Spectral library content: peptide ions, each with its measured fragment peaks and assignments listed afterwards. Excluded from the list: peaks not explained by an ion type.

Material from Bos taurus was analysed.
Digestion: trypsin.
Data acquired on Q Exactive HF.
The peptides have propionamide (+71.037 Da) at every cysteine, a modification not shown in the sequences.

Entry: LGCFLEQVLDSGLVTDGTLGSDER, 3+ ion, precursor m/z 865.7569
185.165(11) = int VL-CO; 201.123(17) = int VT; 213.159(8) = int VL; 217.081(7) = int TD
228.135(9) = int QV; 229.119(8) = int LD; 233.166(9) = int FL-CO; 243.134(8) = int LE
258.145(17) = int SGL; 261.159(14) = int FL; 304.161(70) = y2; 345.161(7) = b3
371.193(10) = int LEQ; 373.169(10) = int LDSG; 419.187(7) = y3; 492.227(10) = b4
506.219(13) = y4; 563.240(91) = y5; 605.310(11) = b5; 658.317(13) = y6-H2O
676.325(33) = y6; 734.351(20) = b6; 777.372(16) = y7; 816.389(14) = y8-H2O
834.393(84) = y8; 949.419(58) = y9; 961.475(31) = b8; 1050.466(100) = y10
1074.558(8) = b9; 1149.538(35) = y11; 1189.585(9) = b10; 1315.628(13) = b12-H2O
1316.615(13) = b12-NH3; 1319.636(8) = y13; 1333.648(31) = b12; 1446.729(14) = b13
Confidence: 99%

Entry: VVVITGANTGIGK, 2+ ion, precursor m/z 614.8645
86.097(100) = Imm-L/I; 129.103(15) = y1-H2O; 130.087(6) = y1-NH3; 147.113(18) = y1
171.149(61) = a2; 199.144(98) = b2; 204.135(8) = y2; 298.212(46) = b3
374.242(5) = y4; 475.288(8) = y5; 589.331(5) = y6; 717.391(28) = y8
818.439(53) = y9; 931.524(25) = y10; 1030.588(24) = y11
Confidence: 99%

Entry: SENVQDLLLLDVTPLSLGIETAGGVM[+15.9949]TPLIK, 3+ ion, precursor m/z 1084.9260
227.174(11) = int LL; 229.119(10) = int DL; 280.165(18) = int VTP-H2O; 298.174(13) = int VTP
331.124(11) = b3; 342.201(10) = int DLL; 343.160(10) = int ENV; 357.177(11) = int QDL
430.188(11) = b4; 470.333(50) = y4; 571.382(18) = y5; 656.256(11) = b6-NH3
718.412(27) = y6; 768.349(15) = b7-H2O; 786.370(20) = b7; 817.485(11) = y7
867.521(16) = y9-CH4SO; 874.499(24) = y8; 881.442(18) = b8-H2O; 882.427(30) = b8-NH3
898.002(13) = y18-H2O++; 899.435(16) = b8; 907.009(15) = y18++; 931.525(100) = y9
994.507(11) = b9-H2O; 995.500(19) = b9-NH3; 1002.562(33) = y10; 1012.521(28) = b9
1103.604(41) = y11; 1125.600(19) = b10; 1214.640(13) = y12-H2O; 1232.661(56) = y12
1402.773(43) = y14; 1403.755(28) = y27-NH3++
Confidence: 99%